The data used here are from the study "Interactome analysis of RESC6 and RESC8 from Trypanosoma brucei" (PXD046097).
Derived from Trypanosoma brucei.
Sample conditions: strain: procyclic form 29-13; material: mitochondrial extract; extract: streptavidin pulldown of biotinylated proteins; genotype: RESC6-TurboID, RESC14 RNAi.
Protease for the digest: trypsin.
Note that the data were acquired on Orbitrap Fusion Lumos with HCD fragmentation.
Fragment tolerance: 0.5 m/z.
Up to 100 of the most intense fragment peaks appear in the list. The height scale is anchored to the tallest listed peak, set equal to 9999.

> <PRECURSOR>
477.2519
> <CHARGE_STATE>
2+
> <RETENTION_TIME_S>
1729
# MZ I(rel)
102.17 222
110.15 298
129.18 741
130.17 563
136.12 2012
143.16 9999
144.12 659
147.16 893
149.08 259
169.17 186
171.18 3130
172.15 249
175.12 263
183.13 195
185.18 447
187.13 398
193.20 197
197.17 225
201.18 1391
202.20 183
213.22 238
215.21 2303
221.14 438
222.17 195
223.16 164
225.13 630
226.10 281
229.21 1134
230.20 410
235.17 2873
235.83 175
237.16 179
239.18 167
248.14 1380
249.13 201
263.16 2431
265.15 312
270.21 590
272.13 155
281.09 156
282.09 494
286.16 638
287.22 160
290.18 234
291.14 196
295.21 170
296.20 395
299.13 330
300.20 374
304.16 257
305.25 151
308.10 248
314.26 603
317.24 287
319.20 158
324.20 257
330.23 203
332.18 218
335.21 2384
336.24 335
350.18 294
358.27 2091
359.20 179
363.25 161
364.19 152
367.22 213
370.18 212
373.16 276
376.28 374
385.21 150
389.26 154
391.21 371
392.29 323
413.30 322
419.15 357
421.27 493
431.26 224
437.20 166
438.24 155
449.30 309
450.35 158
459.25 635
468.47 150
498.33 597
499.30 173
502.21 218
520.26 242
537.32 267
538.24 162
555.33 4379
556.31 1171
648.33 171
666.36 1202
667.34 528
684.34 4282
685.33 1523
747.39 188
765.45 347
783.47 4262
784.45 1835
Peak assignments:
ion	m/z
y1-H2O	129.18
Y immonium	136.12
a2	143.16
y1	147.16
b2	171.18
y2	248.14
b3	270.21
y3-H2O	317.24
y3	335.21
y4	498.33
y4 M+1	499.30
y5-H2O	537.32
y5	555.33
y5 M+1	556.31
y6-H2O	666.36
y6	684.34
y6 M+1	685.33
y7-H2O	765.45
y7	783.47
y7 M+1	784.45
Best match: GIVEGYSTK
Confidence: 0.99
Monoisotopic mass: 952.4866 Da
Bond coverage: 7 of 8
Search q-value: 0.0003
Protein: Uncharacterized protein (Tb03.25B21.124, Q57XJ6)
Protein's organism: Trypanosoma brucei
Measured neutral mass: 952.489 Da